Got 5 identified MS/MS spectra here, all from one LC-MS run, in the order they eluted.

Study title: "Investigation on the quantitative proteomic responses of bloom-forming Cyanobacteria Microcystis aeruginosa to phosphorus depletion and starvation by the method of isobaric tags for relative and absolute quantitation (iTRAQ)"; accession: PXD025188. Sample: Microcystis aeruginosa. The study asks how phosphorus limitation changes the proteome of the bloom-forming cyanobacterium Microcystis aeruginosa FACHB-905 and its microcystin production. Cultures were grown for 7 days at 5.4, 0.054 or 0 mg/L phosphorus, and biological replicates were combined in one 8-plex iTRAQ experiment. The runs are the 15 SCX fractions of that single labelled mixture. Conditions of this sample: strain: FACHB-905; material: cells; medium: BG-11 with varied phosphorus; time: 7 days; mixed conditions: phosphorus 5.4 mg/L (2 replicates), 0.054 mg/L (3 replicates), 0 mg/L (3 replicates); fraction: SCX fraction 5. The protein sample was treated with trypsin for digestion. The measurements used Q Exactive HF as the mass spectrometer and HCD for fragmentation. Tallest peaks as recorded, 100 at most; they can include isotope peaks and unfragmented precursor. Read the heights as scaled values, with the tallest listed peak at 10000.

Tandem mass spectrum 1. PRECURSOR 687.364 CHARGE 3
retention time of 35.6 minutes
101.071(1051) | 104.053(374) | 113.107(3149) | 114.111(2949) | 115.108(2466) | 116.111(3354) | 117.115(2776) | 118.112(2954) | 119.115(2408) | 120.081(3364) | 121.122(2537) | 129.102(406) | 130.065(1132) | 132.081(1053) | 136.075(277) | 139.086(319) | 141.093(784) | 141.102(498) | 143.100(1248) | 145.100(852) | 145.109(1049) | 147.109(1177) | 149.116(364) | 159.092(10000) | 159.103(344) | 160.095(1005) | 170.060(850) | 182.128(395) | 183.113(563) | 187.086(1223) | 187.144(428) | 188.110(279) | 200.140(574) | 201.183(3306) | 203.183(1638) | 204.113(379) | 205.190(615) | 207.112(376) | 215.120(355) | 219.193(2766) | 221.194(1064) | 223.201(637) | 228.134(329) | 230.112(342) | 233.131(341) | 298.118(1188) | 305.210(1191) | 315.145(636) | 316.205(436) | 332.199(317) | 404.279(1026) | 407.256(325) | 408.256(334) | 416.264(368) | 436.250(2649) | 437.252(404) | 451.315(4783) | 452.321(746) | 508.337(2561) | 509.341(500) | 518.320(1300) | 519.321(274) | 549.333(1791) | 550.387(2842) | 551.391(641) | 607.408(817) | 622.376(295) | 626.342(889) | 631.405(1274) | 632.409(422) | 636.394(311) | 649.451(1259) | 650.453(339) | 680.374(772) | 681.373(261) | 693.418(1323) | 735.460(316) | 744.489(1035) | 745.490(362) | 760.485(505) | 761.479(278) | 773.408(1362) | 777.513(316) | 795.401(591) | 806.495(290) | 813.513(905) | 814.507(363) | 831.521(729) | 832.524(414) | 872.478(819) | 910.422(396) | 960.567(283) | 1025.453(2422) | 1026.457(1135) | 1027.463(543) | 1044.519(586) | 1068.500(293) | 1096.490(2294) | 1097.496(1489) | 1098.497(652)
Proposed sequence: (itraq8)-MIMDDDAWQVVK(itraq8) picked at isotope +1 (99%)
Modifications: an iTRAQ 8-plex tag on the N-terminus and an iTRAQ 8-plex tag on K12 | Bond coverage: 11 of 11 | Observed mass: 2059.070 Da (M+1 peak)
Annotated peaks:
- 451.315: y1+
- 550.387: y2+
- 649.451: y3+
- 777.513: y4+
- 436.250: b1+
- 549.333: b2+
- 680.374: b3+
- 795.401: b4+
- 910.422: b5+
- 1025.453: b6+
- 1096.490: b7+
- 760.485: y4-NH3+
- 408.256: a1+
- 1068.500: a7+
- 101.071: Q immonium
- 104.053: M immonium
- 159.092: W immonium
- 305.210: cleaved tag
- 113.107: reporter
- 114.111: reporter
- 115.108: reporter
- 116.111: reporter
- 117.115: reporter
- 118.112: reporter
- 119.115: reporter
- 121.122: reporter
- 160.095: W immonium iso1
- 437.252: b1+ iso1
- 452.321: y1+ iso1
- 551.391: y2+ iso1
- 650.453: y3+ iso1
- 681.373: b3+ iso1
- 1026.457: b6+ iso1
- 1027.463: b6+ iso2
- 1097.496: b7+ iso1
- 1098.497: b7+ iso2

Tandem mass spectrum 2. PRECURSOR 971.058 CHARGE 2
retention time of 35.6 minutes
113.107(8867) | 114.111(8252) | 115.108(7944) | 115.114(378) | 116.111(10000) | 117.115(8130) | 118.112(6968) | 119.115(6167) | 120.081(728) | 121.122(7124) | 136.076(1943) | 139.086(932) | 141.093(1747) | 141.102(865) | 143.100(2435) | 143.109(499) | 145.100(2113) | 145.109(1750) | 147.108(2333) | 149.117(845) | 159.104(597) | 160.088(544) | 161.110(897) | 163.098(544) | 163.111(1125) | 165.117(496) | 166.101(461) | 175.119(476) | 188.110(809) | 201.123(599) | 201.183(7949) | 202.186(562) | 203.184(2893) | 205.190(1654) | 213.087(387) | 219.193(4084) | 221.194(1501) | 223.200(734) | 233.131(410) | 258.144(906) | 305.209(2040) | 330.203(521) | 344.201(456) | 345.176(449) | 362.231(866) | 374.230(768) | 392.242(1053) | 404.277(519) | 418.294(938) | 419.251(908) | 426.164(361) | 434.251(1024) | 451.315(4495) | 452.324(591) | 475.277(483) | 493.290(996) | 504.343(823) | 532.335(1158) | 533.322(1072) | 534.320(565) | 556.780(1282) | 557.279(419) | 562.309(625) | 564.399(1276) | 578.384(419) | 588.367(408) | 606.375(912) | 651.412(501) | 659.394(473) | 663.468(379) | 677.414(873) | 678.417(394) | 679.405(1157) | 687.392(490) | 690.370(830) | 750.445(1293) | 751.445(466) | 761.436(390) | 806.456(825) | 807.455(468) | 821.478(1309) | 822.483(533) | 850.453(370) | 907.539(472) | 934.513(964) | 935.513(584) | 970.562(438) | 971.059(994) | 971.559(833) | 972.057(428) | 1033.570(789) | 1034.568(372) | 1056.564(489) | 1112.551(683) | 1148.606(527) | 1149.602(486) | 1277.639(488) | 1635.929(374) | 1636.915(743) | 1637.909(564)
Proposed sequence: (itraq8)-STIAEQVN(deam)EVLK(itraq8) picked at isotope +1 (90%)
Modifications: an iTRAQ 8-plex tag on the N-terminus, deamidation on N8 and an iTRAQ 8-plex tag on K12 | Bond coverage: 11 of 11 | Observed mass: 1940.101 Da (M+1 peak)
Annotated peaks:
- 451.315: y1+
- 564.399: y2+
- 663.468: y3+
- 907.539: y5+
- 392.242: b1+
- 493.290: b2+
- 606.375: b3+
- 677.414: b4+
- 806.456: b5+
- 934.513: b6+
- 1033.570: b7+
- 1148.606: b8+
- 1277.639: b9+
- 475.277: b2-H2O+
- 588.367: b3-H2O+
- 659.394: b4-H2O+
- 578.384: a3+
- 970.562: parent++
- 305.209: cleaved tag
- 113.107: reporter
- 114.111: reporter
- 115.108: reporter
- 115.114: reporter
- 116.111: reporter
- 117.115: reporter
- 118.112: reporter
- 119.115: reporter
- 121.122: reporter
- 678.417: b4+ iso1
- 807.455: b5+ iso1
- 935.513: b6+ iso1
- 971.059: parent++ iso1
- 971.559: parent++ iso2
- 972.057: parent++ iso3
- 1034.568: b7+ iso1
- 1149.602: b8+ iso1

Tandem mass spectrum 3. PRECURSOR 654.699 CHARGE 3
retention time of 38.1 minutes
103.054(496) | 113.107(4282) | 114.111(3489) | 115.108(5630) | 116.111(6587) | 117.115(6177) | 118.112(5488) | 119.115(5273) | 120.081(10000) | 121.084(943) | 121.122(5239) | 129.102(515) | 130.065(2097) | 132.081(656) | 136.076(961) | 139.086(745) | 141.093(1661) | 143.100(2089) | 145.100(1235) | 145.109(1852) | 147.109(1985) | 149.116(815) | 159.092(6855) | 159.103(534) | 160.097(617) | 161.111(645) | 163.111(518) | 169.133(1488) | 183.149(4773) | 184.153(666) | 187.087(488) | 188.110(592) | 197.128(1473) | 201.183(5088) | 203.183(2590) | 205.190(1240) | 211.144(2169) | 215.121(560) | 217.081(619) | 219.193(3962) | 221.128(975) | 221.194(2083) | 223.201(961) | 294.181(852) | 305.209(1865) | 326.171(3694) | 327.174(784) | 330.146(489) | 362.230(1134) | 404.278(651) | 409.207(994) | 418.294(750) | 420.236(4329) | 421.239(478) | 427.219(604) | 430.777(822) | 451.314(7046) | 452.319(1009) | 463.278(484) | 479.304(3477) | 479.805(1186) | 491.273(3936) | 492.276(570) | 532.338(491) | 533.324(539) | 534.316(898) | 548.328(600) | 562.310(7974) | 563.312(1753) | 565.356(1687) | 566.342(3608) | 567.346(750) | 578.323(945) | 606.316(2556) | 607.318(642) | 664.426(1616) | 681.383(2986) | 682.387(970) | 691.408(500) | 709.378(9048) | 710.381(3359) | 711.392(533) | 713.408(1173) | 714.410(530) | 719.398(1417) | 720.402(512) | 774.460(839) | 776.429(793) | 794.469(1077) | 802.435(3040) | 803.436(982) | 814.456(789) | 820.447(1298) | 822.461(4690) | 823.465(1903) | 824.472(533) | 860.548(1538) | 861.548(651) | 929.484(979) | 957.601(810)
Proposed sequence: (itraq8)-GEAFLPLDTFDK(itraq8) picked at isotope +1 (99%)
Modifications: an iTRAQ 8-plex tag on the N-terminus and an iTRAQ 8-plex tag on K12 | Bond coverage: 10 of 11 | Observed mass: 1961.075 Da (M+1 peak)
Annotated peaks:
- 451.314: y1+
- 566.342: y2+
- 713.408: y3+
- 814.456: y4+
- 929.484: y5+
- 362.230: b1+
- 491.273: b2+
- 562.310: b3+
- 709.378: b4+
- 822.461: b5+
- 548.328: y2-H2O+
- 463.278: a2+
- 534.316: a3+
- 681.383: a4+
- 794.469: a5+
- 326.171: PLD internal
- 427.219: PLDT internal
- 305.209: cleaved tag
- 113.107: reporter
- 114.111: reporter
- 115.108: reporter
- 116.111: reporter
- 117.115: reporter
- 118.112: reporter
- 119.115: reporter
- 121.122: reporter
- 327.174: PLD internal iso1
- 452.319: y1+ iso1
- 492.276: b2+ iso1
- 563.312: b3+ iso1
- 567.346: y2+ iso1
- 682.387: a4+ iso1
- 710.381: b4+ iso1
- 714.410: y3+ iso1
- 823.465: b5+ iso1
- 824.472: b5+ iso2

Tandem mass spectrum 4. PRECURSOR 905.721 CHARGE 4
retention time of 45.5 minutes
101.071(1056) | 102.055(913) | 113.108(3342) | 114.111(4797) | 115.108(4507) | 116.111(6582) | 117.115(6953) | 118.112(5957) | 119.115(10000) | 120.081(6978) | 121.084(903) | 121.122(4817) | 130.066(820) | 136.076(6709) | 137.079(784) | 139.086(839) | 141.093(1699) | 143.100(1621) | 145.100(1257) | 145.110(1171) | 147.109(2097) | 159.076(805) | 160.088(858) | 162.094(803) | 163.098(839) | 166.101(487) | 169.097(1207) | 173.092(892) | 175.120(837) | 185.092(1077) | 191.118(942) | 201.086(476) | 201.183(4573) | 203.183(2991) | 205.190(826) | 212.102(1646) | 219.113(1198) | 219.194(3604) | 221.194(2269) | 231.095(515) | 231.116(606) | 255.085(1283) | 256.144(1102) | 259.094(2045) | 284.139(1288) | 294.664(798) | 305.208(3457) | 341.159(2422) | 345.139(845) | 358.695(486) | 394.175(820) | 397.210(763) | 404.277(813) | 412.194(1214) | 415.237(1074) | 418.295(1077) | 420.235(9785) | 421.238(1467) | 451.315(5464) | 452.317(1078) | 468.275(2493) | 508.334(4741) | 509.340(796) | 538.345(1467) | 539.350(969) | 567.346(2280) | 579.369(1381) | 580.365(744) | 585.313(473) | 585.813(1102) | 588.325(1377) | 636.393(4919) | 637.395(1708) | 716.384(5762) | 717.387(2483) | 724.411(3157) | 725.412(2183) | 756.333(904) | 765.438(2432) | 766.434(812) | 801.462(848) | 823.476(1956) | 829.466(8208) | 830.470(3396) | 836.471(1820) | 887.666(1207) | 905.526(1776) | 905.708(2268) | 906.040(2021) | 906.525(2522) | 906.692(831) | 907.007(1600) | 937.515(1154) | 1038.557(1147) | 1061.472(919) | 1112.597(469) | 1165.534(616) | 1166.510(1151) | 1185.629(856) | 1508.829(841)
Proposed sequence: (itraq8)-DPAQLPWGATGADYVVESTGLFTTAEGAGK(itraq8) picked at isotope +2 (99%)
Modifications: an iTRAQ 8-plex tag on the N-terminus and an iTRAQ 8-plex tag on K30 | Bond coverage: 14 of 29 | Observed mass: 3618.855 Da (M+2 peak)
Annotated peaks:
- 451.315: y1+
- 508.334: y2+
- 579.369: y3+
- 636.393: y4+
- 765.438: y5+
- 836.471: y6+
- 937.515: y7+
- 1038.557: y8+
- 1185.629: y9+
- 420.235: b1+
- 588.325: b3+
- 716.384: b4+
- 829.466: b5+
- 1112.597: b7+
- 341.159: PWG internal
- 345.139: TGAD internal
- 412.194: PWGA internal
- 101.071: Q immonium
- 102.055: E immonium
- 136.076: Y immonium
- 305.208: cleaved tag
- 113.108: reporter
- 114.111: reporter
- 115.108: reporter
- 116.111: reporter
- 117.115: reporter
- 118.112: reporter
- 119.115: reporter
- 121.122: reporter
- 137.079: Y immonium iso1
- 421.238: b1+ iso1
- 452.317: y1+ iso1
- 509.340: y2+ iso1
- 637.395: y4+ iso1
- 717.387: b4+ iso1
- 830.470: b5+ iso1

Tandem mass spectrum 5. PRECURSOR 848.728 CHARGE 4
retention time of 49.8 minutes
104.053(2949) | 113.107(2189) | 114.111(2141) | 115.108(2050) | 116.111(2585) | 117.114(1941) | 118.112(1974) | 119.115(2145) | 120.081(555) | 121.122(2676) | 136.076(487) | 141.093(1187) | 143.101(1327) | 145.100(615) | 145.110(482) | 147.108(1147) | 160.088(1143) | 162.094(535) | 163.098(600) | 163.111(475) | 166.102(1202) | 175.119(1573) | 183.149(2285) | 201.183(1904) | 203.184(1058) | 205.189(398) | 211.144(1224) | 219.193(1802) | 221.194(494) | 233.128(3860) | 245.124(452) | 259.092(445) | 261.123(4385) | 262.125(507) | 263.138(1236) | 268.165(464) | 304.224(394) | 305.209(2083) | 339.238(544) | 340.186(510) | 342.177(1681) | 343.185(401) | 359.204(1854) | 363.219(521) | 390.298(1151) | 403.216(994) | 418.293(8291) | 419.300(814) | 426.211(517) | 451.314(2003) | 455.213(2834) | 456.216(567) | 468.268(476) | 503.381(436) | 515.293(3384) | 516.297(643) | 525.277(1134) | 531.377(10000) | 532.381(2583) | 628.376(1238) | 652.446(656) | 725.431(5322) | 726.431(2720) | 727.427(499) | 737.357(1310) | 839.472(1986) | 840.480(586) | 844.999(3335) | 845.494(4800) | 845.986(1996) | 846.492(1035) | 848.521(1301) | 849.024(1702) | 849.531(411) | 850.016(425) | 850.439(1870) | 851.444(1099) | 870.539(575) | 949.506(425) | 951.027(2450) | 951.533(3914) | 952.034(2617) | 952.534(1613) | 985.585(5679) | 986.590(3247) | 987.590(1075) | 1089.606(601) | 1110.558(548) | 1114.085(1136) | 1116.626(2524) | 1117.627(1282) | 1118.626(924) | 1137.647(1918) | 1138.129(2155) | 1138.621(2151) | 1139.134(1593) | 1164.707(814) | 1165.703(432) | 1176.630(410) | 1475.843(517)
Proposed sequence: (itraq8)-ILPLEDMPYLPDGRPVDIVLNPLGVPSR picked at isotope +2 (99%)
Modifications: an iTRAQ 8-plex tag on the N-terminus | Bond coverage: 14 of 27 | Observed mass: 3390.883 Da (M+2 peak)
Annotated peaks:
- 175.119: y1+
- 359.204: y3+
- 515.293: y5+
- 628.376: y6+
- 725.431: y7+
- 363.219: y7++
- 839.472: y8+
- 1164.707: y11+
- 1475.843: y14+
- 844.999: y16++
- 951.027: y18++
- 1137.647: y21++
- 418.293: b1+
- 531.377: b2+
- 985.585: b6+
- 1116.626: b7+
- 245.124: y2-NH3+
- 342.177: y3-NH3+
- 468.268: y9-NH3++
- 949.506: b14-NH3++
- 390.298: a1+
- 503.381: a2+
- 183.149: LP-CO internal
- 211.144: LP internal
- 233.128: PY-CO internal
- 261.123: PY internal
- 268.165: PLG internal
- 340.186: PLE internal
- 426.211: PDGR internal
- 455.213: PLED internal
- 104.053: M immonium
- 136.076: Y immonium
- 113.107: reporter
- 114.111: reporter
- 115.108: reporter
- 116.111: reporter
- 117.114: reporter
- 118.112: reporter
- 119.115: reporter
- 121.122: reporter
- 262.125: PY internal iso1
- 419.300: b1+ iso1
- 456.216: PLED internal iso1
- 516.297: y5+ iso1
- 532.381: b2+ iso1
- 726.431: y7+ iso1
- 840.480: y8+ iso1
- 845.494: y16++ iso1
- 951.533: y18++ iso1
- 952.034: y18++ iso2
- 952.534: y18++ iso3
- 986.590: b6+ iso1
- 987.590: b6+ iso2
- 1117.627: b7+ iso1
- 1118.626: b7+ iso2
- 1165.703: y11+ iso1